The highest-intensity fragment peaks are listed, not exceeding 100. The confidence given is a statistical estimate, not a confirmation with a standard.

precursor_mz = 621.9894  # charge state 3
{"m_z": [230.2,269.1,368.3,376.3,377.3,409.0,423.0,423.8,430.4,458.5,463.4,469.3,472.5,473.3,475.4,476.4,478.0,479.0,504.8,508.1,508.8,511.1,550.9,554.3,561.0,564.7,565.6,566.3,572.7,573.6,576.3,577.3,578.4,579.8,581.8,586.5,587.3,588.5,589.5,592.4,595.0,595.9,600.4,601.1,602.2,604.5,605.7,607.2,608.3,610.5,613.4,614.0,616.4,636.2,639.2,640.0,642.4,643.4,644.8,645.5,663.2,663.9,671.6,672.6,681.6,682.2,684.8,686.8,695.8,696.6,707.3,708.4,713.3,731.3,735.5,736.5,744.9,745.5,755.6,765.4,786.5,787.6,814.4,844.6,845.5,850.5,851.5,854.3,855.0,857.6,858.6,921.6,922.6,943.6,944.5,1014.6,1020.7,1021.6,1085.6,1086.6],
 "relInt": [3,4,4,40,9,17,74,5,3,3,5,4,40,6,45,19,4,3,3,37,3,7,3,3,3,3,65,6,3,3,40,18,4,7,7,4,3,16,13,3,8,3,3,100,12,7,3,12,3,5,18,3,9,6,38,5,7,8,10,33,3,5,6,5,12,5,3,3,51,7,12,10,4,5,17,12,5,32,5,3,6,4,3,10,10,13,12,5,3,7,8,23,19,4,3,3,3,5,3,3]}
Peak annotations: 376.3 [y1 +K[TMT6plex]]; 475.4 [y2 +V]; 588.5 [y3 +L]; 735.5 [y4 +M[Oxidation]]; 850.5 [y5 +D]; 921.6 [y6 +A]; 1020.7 [y7 +V]; 644.8 [y9²⁺ +MH]; 576.3 [b3 +[TMT6plex]-AC[Carbamidomethyl]D]; 707.3 [b4 +M]; 423.0 [b5²⁺ +H]; 472.5 [b6²⁺ +V]; 1014.6 [b7 +A]; 508.1 [b7²⁺]; 565.6 [b8²⁺ +D]; 639.2 [b9²⁺ +M[Oxidation]]; 695.8 [b10²⁺ +L]; 744.9 [b11²⁺ +V]; 616.4 [p-H2O³⁺]; 377.3 [y1+i]; 476.4 [y2+i]; 577.3 [b3+i]
Interpretation: [TMT6plex]-AC[Carbamidomethyl]DMHVADM[Oxidation]LVK[TMT6plex]
ID confidence: confident
Modified residues: a TMT 6/10/11-plex tag on the N-terminus, carbamidomethylation on C2, oxidation on M9 and a TMT 6/10/11-plex tag on K12 | Intensity explained: 49% | Bonds covered: 9 of 11 | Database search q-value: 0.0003 | Source protein: Caspase-2 (CASP2, P42575) | Location: 398-409 | Organism: Homo sapiens | Neutral mass: 1862.946 Da | Stretches of unproven order: A1-D3

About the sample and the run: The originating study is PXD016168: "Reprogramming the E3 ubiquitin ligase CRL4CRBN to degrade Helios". Source species: Homo sapiens. The sample: run type: fraction series; strain: Jurkat; material: cells; health: T-cell acute lymphoblastic leukemia cell line; time: 4 hours; tmt channels: vehicle (DMSO) x3, ALV1 1 µM, ALV2 1 µM; fraction: 13. Digestion: trypsin. Fragment spectra were generated by CID and measured on Orbitrap Fusion Lumos. Fragment masses are of low resolution, good to about 0.5 m/z.